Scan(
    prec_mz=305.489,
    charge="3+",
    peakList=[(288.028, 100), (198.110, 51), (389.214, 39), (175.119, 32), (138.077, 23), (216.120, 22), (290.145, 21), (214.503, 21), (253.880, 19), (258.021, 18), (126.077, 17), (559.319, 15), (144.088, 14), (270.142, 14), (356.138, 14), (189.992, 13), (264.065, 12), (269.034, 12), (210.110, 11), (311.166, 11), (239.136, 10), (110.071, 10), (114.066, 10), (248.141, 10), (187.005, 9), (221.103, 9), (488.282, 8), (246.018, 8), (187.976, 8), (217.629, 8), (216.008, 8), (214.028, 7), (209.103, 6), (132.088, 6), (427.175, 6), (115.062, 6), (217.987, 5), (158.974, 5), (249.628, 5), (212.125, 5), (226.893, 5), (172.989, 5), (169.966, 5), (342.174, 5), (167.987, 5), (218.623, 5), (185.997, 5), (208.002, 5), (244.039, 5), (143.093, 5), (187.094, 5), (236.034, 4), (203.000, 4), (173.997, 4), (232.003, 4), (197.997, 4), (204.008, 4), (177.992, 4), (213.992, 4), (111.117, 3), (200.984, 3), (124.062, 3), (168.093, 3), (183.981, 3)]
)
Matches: {"AM[Oxidation]HAVVDR": "very strong, 98%"}
Cleavages seen: 5 of 7
Marked peaks: y3 389.214 | y1 175.119 | y2 290.145 | y5 559.319 | b3 356.138 | imm H 110.071 | y4 488.282 | b4 427.175

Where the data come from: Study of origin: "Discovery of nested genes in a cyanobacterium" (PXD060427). The material is from Synechocystis sp. PCC 6803. Sample conditions: strain: PCC 6803 wild type; material: cells; genotype: wild type carrying rhamnose-inducible FLAG-tagged protein plasmid; medium: CD medium, high-density cultivation; time: 24 h after rhamnose induction; extract: anti-FLAG co-immunoprecipitation eluate. Digestion protease: trypsin. Spectra were acquired on Q Exactive HF. Charge deconvolution was applied to those fragments whose charge was readable.